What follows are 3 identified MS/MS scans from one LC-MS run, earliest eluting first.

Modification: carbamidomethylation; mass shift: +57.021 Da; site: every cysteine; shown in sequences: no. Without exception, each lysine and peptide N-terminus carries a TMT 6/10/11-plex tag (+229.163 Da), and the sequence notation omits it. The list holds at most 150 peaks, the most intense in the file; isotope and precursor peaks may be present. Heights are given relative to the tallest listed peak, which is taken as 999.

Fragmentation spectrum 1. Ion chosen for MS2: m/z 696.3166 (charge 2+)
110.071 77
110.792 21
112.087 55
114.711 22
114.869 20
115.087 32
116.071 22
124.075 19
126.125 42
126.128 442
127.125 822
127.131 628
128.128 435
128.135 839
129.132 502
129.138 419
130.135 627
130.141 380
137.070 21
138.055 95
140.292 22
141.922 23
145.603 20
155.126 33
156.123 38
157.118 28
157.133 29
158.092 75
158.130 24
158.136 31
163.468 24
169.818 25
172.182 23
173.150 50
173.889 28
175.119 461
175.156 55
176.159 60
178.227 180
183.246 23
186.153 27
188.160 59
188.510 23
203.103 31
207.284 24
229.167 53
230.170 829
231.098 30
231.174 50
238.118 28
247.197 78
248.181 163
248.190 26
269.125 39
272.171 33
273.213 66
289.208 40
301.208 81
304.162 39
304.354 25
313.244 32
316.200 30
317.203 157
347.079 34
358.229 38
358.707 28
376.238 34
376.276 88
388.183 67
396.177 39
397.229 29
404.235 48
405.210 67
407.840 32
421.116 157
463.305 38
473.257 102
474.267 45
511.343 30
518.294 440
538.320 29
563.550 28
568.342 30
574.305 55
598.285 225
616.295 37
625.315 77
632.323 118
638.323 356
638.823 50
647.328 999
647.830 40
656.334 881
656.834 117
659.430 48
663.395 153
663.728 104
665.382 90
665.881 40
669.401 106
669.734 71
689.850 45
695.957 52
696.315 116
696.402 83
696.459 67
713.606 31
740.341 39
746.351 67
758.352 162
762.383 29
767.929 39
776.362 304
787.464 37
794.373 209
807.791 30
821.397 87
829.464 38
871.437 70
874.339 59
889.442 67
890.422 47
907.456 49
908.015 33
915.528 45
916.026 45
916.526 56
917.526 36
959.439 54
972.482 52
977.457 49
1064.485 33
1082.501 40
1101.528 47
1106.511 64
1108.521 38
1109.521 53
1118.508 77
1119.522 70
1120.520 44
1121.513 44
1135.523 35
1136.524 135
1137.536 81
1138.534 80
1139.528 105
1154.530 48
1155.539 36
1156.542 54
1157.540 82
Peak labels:
175.12	y_1
304.16	y_2
405.21	y_3
518.29	y_4
821.40	y_7
317.20	b_1
404.24	b_2
874.34	b_6
158.09	y_1-NH3
388.18	y_3-NH3
616.30	y_5-NH3
890.42	y_8-H3PO4
977.46	y_9-H3PO4
473.26	b_3-H3PO4
574.31	b_4-H3PO4
776.36	b_6-H3PO4
889.44	b_7-H3PO4
289.21	a_1
376.24	a_2
647.33	prec-H3PO4(2+)
696.32	prec(2+)
112.09	imm R-NH3
230.17	tag ion
126.13	reporter
126.13	reporter
127.13	reporter
127.13	reporter
128.13	reporter
128.14	reporter
129.13	reporter
129.14	reporter
130.14	reporter
130.14	reporter
231.17	tag ion isotope
647.83	prec-H3PO4(2+) isotope
Proposed peptides: {"SSS[Phospho]TSDITER": "95%"}

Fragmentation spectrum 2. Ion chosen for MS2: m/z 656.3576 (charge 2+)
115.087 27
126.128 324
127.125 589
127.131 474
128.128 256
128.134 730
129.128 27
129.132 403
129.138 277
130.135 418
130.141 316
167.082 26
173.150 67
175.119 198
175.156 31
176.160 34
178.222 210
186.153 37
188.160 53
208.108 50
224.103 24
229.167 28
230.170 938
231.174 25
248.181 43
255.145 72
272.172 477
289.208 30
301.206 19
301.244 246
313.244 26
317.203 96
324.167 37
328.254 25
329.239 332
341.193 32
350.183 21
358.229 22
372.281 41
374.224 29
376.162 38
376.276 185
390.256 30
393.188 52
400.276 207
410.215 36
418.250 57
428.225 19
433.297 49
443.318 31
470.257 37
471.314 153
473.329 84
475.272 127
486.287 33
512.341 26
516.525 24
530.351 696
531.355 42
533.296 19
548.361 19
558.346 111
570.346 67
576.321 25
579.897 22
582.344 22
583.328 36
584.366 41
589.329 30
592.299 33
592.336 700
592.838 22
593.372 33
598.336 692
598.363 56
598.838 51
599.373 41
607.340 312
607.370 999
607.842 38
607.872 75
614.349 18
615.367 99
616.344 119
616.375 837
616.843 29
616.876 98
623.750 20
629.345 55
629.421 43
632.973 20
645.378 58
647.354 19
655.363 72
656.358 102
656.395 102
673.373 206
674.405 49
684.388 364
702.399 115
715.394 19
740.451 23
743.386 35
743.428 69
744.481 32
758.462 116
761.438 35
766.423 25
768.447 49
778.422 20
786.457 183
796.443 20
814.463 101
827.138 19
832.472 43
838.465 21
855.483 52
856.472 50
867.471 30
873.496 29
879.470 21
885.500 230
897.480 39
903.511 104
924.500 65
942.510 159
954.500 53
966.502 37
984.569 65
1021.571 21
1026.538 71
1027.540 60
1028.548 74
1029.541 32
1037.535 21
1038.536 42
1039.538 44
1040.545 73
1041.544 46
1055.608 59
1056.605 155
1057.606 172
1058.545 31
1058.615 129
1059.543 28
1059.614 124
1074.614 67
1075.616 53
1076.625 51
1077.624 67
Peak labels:
376.28	y_1
433.30	y_2
530.35	y_3
329.24	b_1
400.28	b_2
471.31	b_3
558.35	b_4
615.37	b_5
512.34	y_3-H2O
743.43	y_6-H3PO4
814.46	y_7-H3PO4
885.50	y_8-H3PO4
684.39	b_6-H3PO4
838.47	b_8-H3PO4
301.24	a_1
372.28	a_2
443.32	a_3
607.37	prec-H3PO4(2+)
647.35	prec-H2O(2+)
656.36	prec(2+)
230.17	tag ion
126.13	reporter
127.13	reporter
127.13	reporter
128.13	reporter
128.13	reporter
129.13	reporter
129.13	reporter
129.14	reporter
130.14	reporter
130.14	reporter
231.17	tag ion isotope
531.36	y_3 isotope
607.87	prec-H3PO4(2+) isotope
Proposed peptides: {"VAASGS[Phospho]PGK": "98%"}

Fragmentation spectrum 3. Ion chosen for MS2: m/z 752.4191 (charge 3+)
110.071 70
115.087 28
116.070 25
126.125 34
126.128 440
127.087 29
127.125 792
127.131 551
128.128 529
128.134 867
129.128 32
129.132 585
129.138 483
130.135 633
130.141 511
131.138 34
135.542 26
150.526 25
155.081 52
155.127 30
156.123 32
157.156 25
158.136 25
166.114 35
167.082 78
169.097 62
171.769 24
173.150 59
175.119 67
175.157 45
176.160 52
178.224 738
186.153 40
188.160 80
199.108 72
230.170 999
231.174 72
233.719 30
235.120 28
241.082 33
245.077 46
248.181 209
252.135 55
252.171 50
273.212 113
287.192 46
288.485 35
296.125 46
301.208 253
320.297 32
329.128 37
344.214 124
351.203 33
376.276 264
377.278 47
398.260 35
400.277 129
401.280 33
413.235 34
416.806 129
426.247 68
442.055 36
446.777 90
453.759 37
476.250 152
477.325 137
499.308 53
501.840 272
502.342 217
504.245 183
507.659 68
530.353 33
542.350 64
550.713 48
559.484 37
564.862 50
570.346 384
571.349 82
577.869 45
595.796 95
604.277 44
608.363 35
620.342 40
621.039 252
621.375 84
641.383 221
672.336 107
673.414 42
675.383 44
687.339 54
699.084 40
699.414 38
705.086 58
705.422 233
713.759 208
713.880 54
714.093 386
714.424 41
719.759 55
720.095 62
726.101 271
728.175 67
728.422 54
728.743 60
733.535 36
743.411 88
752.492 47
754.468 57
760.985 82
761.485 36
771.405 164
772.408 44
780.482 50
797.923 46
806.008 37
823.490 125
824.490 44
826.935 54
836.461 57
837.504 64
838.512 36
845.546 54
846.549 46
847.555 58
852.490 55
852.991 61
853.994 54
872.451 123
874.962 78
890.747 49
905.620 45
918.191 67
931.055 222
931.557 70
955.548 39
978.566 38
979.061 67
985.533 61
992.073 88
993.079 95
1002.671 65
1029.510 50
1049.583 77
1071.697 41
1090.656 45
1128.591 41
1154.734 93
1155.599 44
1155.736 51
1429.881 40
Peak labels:
376.28	y_1
477.33	y_2
905.62	y_4
1002.67	y_5
501.84	y_5(2+)
344.21	b_1
504.25	b_2
672.34	b_4
771.41	b_5
872.45	b_6
985.53	b_7
1071.70	y_6-H3PO4
1155.60	b_9-H3PO4
476.25	a_2
743.41	a_5
719.76	prec-H3PO4(3+)
230.17	tag ion
126.13	reporter
126.13	reporter
127.13	reporter
127.13	reporter
128.13	reporter
128.13	reporter
129.13	reporter
129.13	reporter
129.14	reporter
130.14	reporter
130.14	reporter
131.14	reporter
231.17	tag ion isotope
377.28	y_1 isotope
502.34	y_5(2+) isotope
720.10	prec-H3PO4(3+) isotope
772.41	b_5 isotope
Proposed peptides: {"NCPAVTLTS[Phospho]PAKTK": "95%"}

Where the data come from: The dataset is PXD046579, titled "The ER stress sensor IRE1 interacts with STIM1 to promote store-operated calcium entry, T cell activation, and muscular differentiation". The biological material was derived from Mus musculus. Phosphoproteomic comparison of IRE1 knockout mouse embryonic fibroblasts with knockout cells re-expressing HA-tagged IRE1, grown in 25 mM glucose medium. Biological replicates of both genotypes were TMT-labelled, pooled and analysed in a single multiplexed run after phosphopeptide enrichment. Sample conditions: strain: mouse embryonic fibroblasts; material: cells; medium: 25 mM glucose medium; extract: Fe-NTA phosphopeptide enrichment; mixed genotypes: IRE1 knockout and IRE1 knockout with IRE1-HA re-expression. Enzyme: trypsin. Data were collected with HCD fragmentation on Orbitrap Fusion Lumos.